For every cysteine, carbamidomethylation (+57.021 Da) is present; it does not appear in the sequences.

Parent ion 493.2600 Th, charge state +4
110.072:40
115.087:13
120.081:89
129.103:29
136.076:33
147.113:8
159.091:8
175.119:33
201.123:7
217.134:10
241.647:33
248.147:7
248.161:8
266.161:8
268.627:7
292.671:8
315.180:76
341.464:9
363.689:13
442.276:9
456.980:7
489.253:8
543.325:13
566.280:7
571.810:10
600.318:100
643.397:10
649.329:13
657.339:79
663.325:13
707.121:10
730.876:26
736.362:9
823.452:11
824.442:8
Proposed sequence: HKPFFNGYRPQFYIR
Match confidence: 99%
Modified residues: none
Formula: C96H132N26O20
Cleavages seen: 6 of 14
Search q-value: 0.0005
Observed mass: 1969.011 Da
Peak labels: imm. H (110.072) | imm. F (120.081) | imm. Y (136.076) | y1+ (175.119) | b2-H2O+ (248.147) | b2+ (266.161) | y8++ (571.810) | y9++ (600.318) | y11++ (730.876) | y6+ (823.452)

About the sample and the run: The origin of the sample is Nautilia sp. PV-1. Sample details: strain: PV-1; material: cells; genome: NZ_CP026530. Proteolysis: trypsin. Run on Q Exactive HF.